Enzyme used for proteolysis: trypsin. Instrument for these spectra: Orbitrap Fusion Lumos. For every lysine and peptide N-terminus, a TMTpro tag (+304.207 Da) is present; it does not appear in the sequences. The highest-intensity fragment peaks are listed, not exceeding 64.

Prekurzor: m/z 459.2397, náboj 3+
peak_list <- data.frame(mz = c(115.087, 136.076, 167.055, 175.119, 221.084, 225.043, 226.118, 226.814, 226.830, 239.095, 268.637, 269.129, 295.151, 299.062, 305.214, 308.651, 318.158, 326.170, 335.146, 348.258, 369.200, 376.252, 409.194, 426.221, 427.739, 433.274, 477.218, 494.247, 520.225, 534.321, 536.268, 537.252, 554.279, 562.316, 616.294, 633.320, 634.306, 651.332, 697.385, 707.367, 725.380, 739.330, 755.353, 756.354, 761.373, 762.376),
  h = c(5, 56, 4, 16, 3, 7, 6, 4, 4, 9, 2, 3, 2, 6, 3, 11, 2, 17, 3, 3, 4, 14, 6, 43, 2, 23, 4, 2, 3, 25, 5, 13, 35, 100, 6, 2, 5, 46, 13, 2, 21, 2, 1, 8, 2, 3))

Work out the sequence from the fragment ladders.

For the precursor at m/z 459.2397 in charge state 3+, the neutral mass is 1374.697 Da.

y series, C-terminal end first, starting from the mass of water plus a proton (19.018):
y1 175.119: +156.101 = R
y3 369.200: +194.081 = maybe G + H; order not shown
y4 426.221: +57.021 = G
y5 554.279: +128.058 = Q
y6 651.332: +97.053 = P
What remains between the final y ion and the whole peptide (MH+)? 724.37 = a gap, left open

b ladder as read from the N-terminus, with a proton (1.007) as the base:
b1 376.252: +375.245 = A with the terminal +304.21
b2 433.274: +57.022 = G
b3 562.316: +129.042 = E
b4 725.380: +163.064 = Y

Sequence with mass gaps: AGEYPQG{194.081}R.

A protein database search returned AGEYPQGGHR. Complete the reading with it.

Gap 194.081 -> GH (194.080)
Calculated mass 1374.697 Da; observed 1374.697 Da.

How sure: confident, 99%
Explained peaks: 562.32 = b(3) | 136.08 = imm(Y) | 651.33 = y(6) | 426.22 = y(4) | 554.28 = y(5) | 534.32 = a(3) | 433.27 = b(2) | 725.38 = b(4) | 326.17 = y(6)^2+ | 175.12 = y(1) | 376.25 = b(1) | 697.39 = a(4) | 537.25 = y(5)-NH3 | 409.19 = y(4)-NH3 | 226.12 = internal PQ | 634.31 = y(6)-NH3 | 477.22 = internal PQGGH | 369.20 = y(3) | 305.21 = tag ion | 348.26 = a(1) | 269.13 = y(5)-NH3^2+ | 295.15 = y(2)-NH3 | 707.37 = b(4)-H2O